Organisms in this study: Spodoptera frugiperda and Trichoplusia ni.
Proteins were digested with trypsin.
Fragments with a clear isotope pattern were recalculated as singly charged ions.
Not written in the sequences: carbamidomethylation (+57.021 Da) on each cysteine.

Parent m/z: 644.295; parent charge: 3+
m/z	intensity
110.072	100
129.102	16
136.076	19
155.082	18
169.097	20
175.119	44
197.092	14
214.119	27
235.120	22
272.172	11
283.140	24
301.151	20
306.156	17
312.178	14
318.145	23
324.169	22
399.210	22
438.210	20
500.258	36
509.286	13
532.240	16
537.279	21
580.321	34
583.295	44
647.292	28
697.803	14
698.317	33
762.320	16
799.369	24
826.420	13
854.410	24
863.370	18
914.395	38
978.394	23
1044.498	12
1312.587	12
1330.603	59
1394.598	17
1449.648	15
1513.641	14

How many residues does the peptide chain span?
Peptide length = 17 residues.

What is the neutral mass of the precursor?
1929.863 Da, the result of (m/z minus 1.00728) times 3.

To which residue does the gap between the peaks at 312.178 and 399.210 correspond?
Spacing 87.032 -> serine (S), residue mass 87.032.

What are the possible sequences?
* VNSVHPGYVDTDM(ox)TSHR (confidence 99%)

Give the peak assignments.
imm H (110.072) | imm Y (136.076) | PG internal (155.082) | y1+ (175.119) | b2-NH3+ (197.092) | b2+ (214.119) | HP internal (235.120) | b3-H2O+ (283.140) | b3+ (301.151) | SVH-H2O internal (306.156) | y2+ (312.178) | PGY internal (318.145) | SVH internal (324.169) | y3+ (399.210) | NSVH internal (438.210) | y4+ (500.258) | a5+ (509.286) | PGYVD internal (532.240) | b5+ (537.279) | y5-CH4SO+ (583.295) | y5+ (647.292) | y12++ (697.803) | y6-CH4SO+ (698.317) | y6+ (762.320) | y7-CH4SO+ (799.369) | a8+ (826.420) | b8+ (854.410) | y7+ (863.370) | y8-CH4SO+ (914.395) | y8+ (978.394) | y12-CH4SO+ (1330.603) | y12+ (1394.598) | y13-H2O+ (1513.641)

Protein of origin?
carbonyl reductase (NADPH) (LOC118280652, A0A9R0DJ91, Spodoptera frugiperda), residues 215 to 231 (not unique: other genes encoding it, 1).

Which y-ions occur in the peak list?
y1, y2, y3, y4, y5, y6, y7, y8 and y12.

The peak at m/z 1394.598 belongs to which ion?
m/z 1394.598: y12+, the last 12 residues (PGYVDTDMTSHR), charge 1+.

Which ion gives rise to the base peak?
The signal at m/z 110.072 corresponds to imm H, namely the immonium ion of histidine.